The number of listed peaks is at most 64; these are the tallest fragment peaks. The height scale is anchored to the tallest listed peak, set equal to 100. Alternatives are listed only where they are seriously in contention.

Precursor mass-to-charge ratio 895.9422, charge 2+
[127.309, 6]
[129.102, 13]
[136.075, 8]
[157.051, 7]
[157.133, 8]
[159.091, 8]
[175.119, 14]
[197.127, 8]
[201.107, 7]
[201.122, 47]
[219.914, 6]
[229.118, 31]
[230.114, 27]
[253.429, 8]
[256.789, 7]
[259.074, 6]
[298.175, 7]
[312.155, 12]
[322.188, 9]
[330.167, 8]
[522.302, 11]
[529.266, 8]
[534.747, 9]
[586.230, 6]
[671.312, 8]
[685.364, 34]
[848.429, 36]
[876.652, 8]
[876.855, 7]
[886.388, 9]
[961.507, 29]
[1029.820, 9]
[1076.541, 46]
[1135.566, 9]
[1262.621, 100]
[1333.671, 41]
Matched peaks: [(136.075, "imm(Y)"), (159.091, "imm(W)"), (175.119, "y1"), (201.122, "a2"), (229.118, "b2"), (230.114, "int(TQ)"), (312.155, "b3-H2O"), (322.188, "y2"), (330.167, "b3"), (522.302, "y4"), (529.266, "b5"), (685.364, "y5"), (848.429, "y6"), (961.507, "y7"), (1076.541, "y8"), (1262.621, "y9"), (1333.671, "y10")]
Rank 1: DLTQAWDLYYTVFR
P(correct): 99%
Mods: none | Molecular formula: C85H119N19O24 | Precursor mass error: +1.3 ppm | Observed mass: 1789.870 Da

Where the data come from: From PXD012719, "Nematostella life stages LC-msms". Species sampled: Nematostella vectensis. The proteins had been digested by trypsin. Spectra were acquired on Q Exactive. Peaks come from MaxQuant's processed lists, in which most multiply charged fragments are given as 1+.